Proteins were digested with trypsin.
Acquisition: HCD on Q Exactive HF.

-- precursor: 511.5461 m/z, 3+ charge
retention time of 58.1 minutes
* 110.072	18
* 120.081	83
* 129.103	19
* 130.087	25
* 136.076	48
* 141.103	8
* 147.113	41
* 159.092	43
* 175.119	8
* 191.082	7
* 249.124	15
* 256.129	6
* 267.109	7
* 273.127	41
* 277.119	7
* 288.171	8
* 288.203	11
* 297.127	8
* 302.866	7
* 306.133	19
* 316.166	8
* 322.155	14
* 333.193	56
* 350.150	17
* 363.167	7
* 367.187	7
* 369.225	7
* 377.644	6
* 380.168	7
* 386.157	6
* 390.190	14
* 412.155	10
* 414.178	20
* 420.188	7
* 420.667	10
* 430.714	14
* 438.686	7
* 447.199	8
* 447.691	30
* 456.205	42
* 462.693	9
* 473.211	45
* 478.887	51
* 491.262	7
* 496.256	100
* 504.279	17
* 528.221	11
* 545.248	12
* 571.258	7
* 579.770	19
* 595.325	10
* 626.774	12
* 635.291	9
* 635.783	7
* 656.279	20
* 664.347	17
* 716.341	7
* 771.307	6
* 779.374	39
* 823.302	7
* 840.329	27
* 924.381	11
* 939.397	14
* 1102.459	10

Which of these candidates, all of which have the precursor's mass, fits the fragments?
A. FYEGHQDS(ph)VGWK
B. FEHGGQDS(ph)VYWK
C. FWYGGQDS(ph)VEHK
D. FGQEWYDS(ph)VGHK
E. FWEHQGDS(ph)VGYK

FEHGGQDS(ph)VYWK, option B. Number of matched b and y ions: 5 for A, 10 for B, 1 for C, 1 for D and 1 for E.

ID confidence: firm, 99%
Marked peaks:
- 496.256: y3
- 120.081: imm F
- 333.193: y2
- 478.887: prec-H3PO4³⁺
- 136.076: imm Y
- 159.092: imm W
- 147.113: y1
- 779.374: y6-H3PO4
- 840.329: b8-H3PO4
- 130.087: y1-NH3
- 656.279: b6
- 414.178: b3
- 129.103: y1-H2O
- 579.770: y10-H3PO4²⁺
- 110.072: imm H
- 664.347: y5-H3PO4
- 350.150: int(YW)
- 249.124: a2
- 390.190: y6-H3PO4²⁺
- 322.155: int(YW-CO)
- 939.397: b9-H3PO4
- 528.221: b5
- 595.325: y4
- 1102.459: b10-H3PO4
- 420.667: b8-H3PO4²⁺
- 316.166: y2-NH3
- 277.119: b2
- 267.109: int(EH)
- 380.168: int(HGGQ)
- 386.157: b7²⁺
- 377.644: b7-NH3²⁺
- 771.307: b7